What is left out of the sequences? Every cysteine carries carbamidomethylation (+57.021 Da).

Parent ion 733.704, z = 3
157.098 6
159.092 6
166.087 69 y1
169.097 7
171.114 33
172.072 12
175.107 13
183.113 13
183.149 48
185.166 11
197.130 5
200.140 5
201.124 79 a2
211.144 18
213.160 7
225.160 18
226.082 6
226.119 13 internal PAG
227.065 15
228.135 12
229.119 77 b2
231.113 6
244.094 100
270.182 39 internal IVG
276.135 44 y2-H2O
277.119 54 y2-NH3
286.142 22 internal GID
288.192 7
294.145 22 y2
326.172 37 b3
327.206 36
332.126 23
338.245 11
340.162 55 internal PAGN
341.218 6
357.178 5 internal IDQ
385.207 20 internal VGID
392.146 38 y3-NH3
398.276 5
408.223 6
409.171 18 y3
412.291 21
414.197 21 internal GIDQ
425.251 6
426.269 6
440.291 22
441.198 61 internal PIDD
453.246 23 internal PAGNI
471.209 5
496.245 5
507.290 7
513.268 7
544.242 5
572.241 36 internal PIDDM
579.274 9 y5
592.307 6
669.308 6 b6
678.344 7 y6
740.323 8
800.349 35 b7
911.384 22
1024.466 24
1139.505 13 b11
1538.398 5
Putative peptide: VEPIDDMPAGNIVGLVGIDQF - 0.99
Modified residues: none; Monoisotopic mass: 2198.0929 Da; Explained intensity: 58%; Bonds covered: 10 of 20; Protein: Elongation factor 2 (SMACR_00852, A0A8S9A7J5); Protein positions: 443-463; Observed mass: 2198.090 Da; Specificity: one end was not made by the enzyme; Order not fixed by the main ion series: V1-E2, I4-D6, P8-N11, I12-L15, G17-I18

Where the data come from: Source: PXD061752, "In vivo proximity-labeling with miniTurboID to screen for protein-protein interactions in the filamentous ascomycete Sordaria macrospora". Sample species: Sordaria macrospora. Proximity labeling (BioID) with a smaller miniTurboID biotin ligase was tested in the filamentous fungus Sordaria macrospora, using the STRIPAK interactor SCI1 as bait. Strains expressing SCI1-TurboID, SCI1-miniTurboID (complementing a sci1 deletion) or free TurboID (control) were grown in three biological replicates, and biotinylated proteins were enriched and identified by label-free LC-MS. Sample conditions: material: mycelium, biotin affinity-enriched proteins; medium: Biomalt maize medium. Protein cleavage by trypsin. Spectra from Q Exactive HF. Note that fragments of known charge are reported as if singly charged.